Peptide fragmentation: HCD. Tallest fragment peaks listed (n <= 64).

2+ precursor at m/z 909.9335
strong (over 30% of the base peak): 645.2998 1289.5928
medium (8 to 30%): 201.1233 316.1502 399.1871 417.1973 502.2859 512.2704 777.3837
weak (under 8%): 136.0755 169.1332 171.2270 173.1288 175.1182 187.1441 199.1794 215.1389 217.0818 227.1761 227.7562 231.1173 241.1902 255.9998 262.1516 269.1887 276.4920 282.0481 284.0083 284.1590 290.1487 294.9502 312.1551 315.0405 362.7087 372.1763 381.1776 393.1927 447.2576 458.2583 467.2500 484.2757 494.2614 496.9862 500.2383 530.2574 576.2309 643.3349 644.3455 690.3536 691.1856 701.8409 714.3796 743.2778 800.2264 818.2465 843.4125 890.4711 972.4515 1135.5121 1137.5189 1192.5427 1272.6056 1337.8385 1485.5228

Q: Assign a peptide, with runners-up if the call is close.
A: SLDTLPGYEEALHMSR [confident]

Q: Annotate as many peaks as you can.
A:
136.0755 imm Y
173.1288 a2
175.1182 y1
187.1441 int. TL-CO
201.1233 b2
215.1389 int. TL
217.0818 int. DT
262.1516 y2
316.1502 b3
393.1927 y3
399.1871 b4-H2O
417.1973 b4
512.2704 b5-H2O
576.2309 int. PGYEE
643.3349 y5
645.2998 y11 2+
701.8409 y12 2+
714.3796 y6
843.4125 y7
972.4515 y8
1135.5121 y9
1192.5427 y10
1289.5928 y11

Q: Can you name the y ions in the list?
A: y1, y2, y3, y5, y6, y7, y8, y9, y10, y11 and y12.

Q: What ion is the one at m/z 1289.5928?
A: The peak at m/z 1289.5928 belongs to y11, i.e. the last 11 residues (PGYEEALHMSR), charge 1+.

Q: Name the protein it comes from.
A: Transmembrane protein 52B (TMEM52B, Q4KMG9), residues 131 to 146.

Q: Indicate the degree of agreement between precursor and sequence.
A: The computed m/z is 909.9382; the error is therefore -5.1 ppm.